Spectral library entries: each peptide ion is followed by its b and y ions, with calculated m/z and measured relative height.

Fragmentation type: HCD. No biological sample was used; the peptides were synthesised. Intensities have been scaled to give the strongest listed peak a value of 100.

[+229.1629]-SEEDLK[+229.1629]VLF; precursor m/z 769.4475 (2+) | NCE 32
317.202 6 b1
446.245 9 b2
575.287 8 b3
580.832 53 b6++
630.366 84 b7++
686.908 100 b8++
690.314 51 b4
735.497 8 y4
803.398 8 b5
848.581 34 y5
963.608 6 y6
1092.650 6 y7
1221.693 5 y8
1259.725 1 b7

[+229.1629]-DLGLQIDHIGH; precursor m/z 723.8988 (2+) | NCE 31
156.077 100 y1
213.098 40 y2
326.182 16 y3
345.197 17 b1
458.281 5 b2
463.241 11 y4
515.303 5 b3
561.311 69 b8++
578.268 4 y5
617.853 18 b9++
628.387 7 b4
646.364 31 b10++
756.445 16 b5
869.529 7 b6
984.556 44 b7
1102.600 3 y10
1121.615 14 b8
1234.699 6 b9

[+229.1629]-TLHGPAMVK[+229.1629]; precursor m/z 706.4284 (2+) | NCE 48
319.695 5 b4++
331.218 100 b1
368.221 2 b5++
376.276 39 y1
403.740 1 b6++
444.302 44 b2
475.344 20 y2
581.361 13 b3
606.385 9 y3
638.382 7 b4
677.422 5 y4
735.435 1 b5
774.474 8 y5
806.472 4 b6
831.496 11 y6
937.513 1 b7
968.555 2 y7

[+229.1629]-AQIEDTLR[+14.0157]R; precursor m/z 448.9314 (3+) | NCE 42
173.121 3 y2++
175.119 100 y1
229.664 7 y3++
280.187 95 y4++
301.207 66 b1
337.701 14 y5++
345.236 3 y2
402.222 1 y6++
429.266 99 b2
458.320 1 y3
458.764 3 y7++
522.793 2 y8++
542.350 19 b3
559.367 3 y4
585.838 2 b8++
671.393 5 b4
674.394 1 y5
786.419 16 b5
803.437 1 y6
887.467 2 b6

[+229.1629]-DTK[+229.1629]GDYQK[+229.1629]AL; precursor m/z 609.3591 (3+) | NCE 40
132.102 1 y1
345.197 34 b1
402.255 5 b3++
430.766 5 b4++
446.245 7 b2
488.279 100 b5++
560.397 17 y3
569.811 9 b6++
633.840 18 b7++
688.456 8 y4
690.916 3 y8++
741.440 18 y9++
812.469 2 b8++
851.519 31 y5
966.546 2 y6
975.551 10 b5
1023.567 6 y7
1138.615 3 b6
1266.673 3 b7

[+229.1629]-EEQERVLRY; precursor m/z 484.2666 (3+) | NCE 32
182.081 46 y1
338.182 15 y2
353.722 40 y5++
359.213 41 b1
451.266 41 y3
482.272 62 y7++
488.255 100 b2
500.767 28 b6++
546.793 42 y8++
550.335 72 y4
557.309 70 b7++
616.314 60 b3
745.357 37 b4

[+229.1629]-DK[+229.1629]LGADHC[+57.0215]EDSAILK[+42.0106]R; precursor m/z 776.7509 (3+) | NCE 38
175.119 27 y1
345.197 15 b1
351.731 4 b2++
408.273 4 b3++
436.784 7 b4++
458.309 12 y3
472.302 5 b5++
529.816 100 b6++
571.393 5 y4
598.345 17 b7++
635.814 4 y10++
642.430 7 y5
678.361 8 b8++
729.462 33 y6
742.882 3 b9++
800.396 17 b10++
843.911 8 b11++
844.489 11 y7
879.430 10 b12++
935.972 4 b13++
973.531 11 y8
992.514 8 b14++
1058.625 11 b6
1077.567 5 b15++
1133.562 16 y9
1270.621 16 y10

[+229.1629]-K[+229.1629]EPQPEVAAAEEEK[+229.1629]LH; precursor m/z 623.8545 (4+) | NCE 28
156.077 100 y1
269.161 27 y2
358.739 36 b2++
378.234 9 y4++
442.756 18 y5++
471.295 45 b4++
584.342 36 b6++
626.419 9 y3
633.877 45 b7++
669.395 55 b8++
704.914 55 b9++
740.432 27 b10++
742.086 82 b14+++
776.414 18 y12++
779.780 91 b15+++
804.953 18 b11++

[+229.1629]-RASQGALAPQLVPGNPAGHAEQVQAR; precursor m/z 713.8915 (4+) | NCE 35
175.119 5 y1
246.156 2 y2
365.214 3 b5++
374.215 4 y3
400.732 15 b6++
457.274 31 b7++
469.744 10 y8++
473.283 3 y4
477.908 1 y14+++
492.793 73 b8++
498.254 7 y9++
533.773 2 y10++
541.319 7 b9++
582.299 30 y11++
601.342 7 y5
605.349 100 b10++
623.662 3 y18+++
639.321 5 y12++
661.891 59 b11++
667.832 4 y13++
711.425 30 b12++
716.358 67 y14++
729.421 1 b5
730.384 15 y6
765.892 9 y15++
788.462 2 b14++
800.458 9 b6
801.421 27 y7
822.434 2 y16++
845.484 5 b15++
913.542 12 b7
929.528 1 b17++
934.990 4 y18++
938.480 12 y8
958.039 2 b18++
984.579 38 b8
995.502 27 y9
1066.539 8 y10
1163.592 29 y11
1209.690 7 b10
1277.635 2 y12
1322.774 4 b11
1334.656 5 y13
1421.843 6 b12
1431.709 38 y14
1530.777 1 y15

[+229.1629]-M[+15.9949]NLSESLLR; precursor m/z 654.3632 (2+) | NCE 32
175.119 100 y1
288.203 6 y2
377.206 10 b1
401.287 6 y3
488.319 52 y4
491.249 6 b2
604.333 12 b3
617.362 8 y5
691.365 6 b4
704.394 16 y6
817.478 14 y7
820.407 19 b5
907.439 22 b6
931.521 44 y8
1020.523 22 b7
1133.607 16 b8

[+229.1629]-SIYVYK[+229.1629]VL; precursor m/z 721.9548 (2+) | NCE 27
231.170 2 y2
317.202 21 b1
430.286 27 b2
588.428 9 y3
593.350 18 b3
606.873 47 b6++
656.407 100 b7++
692.418 23 b4
751.492 22 y4
850.560 7 y5
855.481 6 b5
1013.623 20 y6
1126.707 7 y7

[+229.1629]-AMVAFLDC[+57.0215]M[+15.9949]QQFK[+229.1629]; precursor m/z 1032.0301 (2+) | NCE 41
301.207 87 b1
376.276 38 y1
432.248 100 b2
523.344 26 y2
531.316 65 b3
602.353 65 b4
651.403 12 y3
749.422 27 b5
779.461 6 y4
862.506 12 b6
977.533 16 b7
1137.563 5 b8

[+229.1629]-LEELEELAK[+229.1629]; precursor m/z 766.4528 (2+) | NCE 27
343.254 69 b1
376.276 100 y1
447.313 78 y2
472.297 62 b2
560.397 60 y3
601.339 67 b3
689.440 49 y4
714.424 43 b4
818.482 44 y5
843.466 46 b5
931.566 39 y6
972.509 47 b6
1060.609 25 y7
1085.593 34 b7
1156.630 32 b8
1189.651 30 y8

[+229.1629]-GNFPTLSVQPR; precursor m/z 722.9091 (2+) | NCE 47
175.119 44 y1
272.172 48 y2
287.192 47 b1
400.230 15 y3
401.235 100 b2
499.299 7 y4
548.303 88 b3
586.331 8 y5
645.356 5 b4
699.415 5 y6
746.403 34 b5
800.462 4 y7
859.488 11 b6
897.515 12 y8
946.520 7 b7
1045.588 3 b8